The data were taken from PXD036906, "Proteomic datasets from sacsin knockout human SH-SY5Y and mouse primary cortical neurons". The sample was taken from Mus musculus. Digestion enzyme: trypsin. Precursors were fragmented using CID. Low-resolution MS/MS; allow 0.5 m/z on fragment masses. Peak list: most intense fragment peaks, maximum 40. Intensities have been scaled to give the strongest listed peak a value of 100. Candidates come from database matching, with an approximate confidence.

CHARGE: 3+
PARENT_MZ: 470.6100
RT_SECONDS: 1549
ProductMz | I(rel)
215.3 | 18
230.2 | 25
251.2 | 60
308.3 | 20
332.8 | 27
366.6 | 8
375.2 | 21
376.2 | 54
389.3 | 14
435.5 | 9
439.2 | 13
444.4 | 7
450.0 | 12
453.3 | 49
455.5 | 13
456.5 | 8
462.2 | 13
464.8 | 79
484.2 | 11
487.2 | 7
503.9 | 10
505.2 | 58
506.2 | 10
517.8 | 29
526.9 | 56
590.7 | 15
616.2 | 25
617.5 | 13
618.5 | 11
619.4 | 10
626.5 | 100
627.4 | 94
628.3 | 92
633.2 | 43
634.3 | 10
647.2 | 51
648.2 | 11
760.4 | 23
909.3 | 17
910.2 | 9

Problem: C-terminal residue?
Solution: Lysine, symbol K.

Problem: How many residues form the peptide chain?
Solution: 7 residues.

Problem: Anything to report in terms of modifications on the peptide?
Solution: Affirmative: a TMT 6/10/11-plex tag on the N-terminus and a TMT 6/10/11-plex tag on K7.

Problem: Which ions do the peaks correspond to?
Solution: 376.2 y1 +K(tmt) | 505.2 y2 +E | 633.2 y3 +Q | 909.3 y5 +YI | 455.5 y5(2+) | 251.2 b2(2+) +(tmt)-RD | 332.8 b3(2+) +Y | 389.3 b4(2+) +I | 453.3 b5(2+) +Q | 517.8 b6(2+) +E | 487.2 y2-18 | 616.2 y3-17 | 503.9 y6-18(2+) | 484.2 b2-17 | 647.2 b3-17 | 444.4 b5-18(2+) | 464.8 p-18(3+) | 506.2 y2 M+1 | 634.3 y3 M+1 | 648.2 b3-17 M+1 | 910.2 y5 M+1

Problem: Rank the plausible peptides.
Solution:
  (tmt)-RDYIQEK(tmt) [high, 99%]

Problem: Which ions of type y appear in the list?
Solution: y1, y2, y3 and y5.

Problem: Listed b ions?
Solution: b2, b3, b4, b5 and b6.